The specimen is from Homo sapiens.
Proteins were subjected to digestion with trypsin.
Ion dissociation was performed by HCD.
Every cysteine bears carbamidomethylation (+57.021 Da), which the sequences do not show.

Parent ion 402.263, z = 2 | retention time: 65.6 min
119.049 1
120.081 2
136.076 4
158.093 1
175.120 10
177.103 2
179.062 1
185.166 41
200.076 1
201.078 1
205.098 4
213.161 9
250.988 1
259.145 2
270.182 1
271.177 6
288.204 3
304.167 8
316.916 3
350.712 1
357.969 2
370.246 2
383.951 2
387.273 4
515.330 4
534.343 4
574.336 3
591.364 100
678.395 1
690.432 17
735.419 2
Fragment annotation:
- 591.364: y5
- 185.166: a2
- 690.432: y6
- 175.120: y1
- 213.161: b2
- 304.167: int(VGF)
- 271.177: y2-NH3
- 534.343: y4
- 387.273: y3
- 205.098: int(GF)
- 288.204: y2
- 574.336: y5-NH3
- 370.246: y3-NH3
- 177.103: int(GF-CO)
- 120.081: F immonium
- 158.093: y1-NH3
- 270.182: b3
ID: LVGFVIR
Reliability: 0.80
Runners-up: LVGFVLR, probability 0.20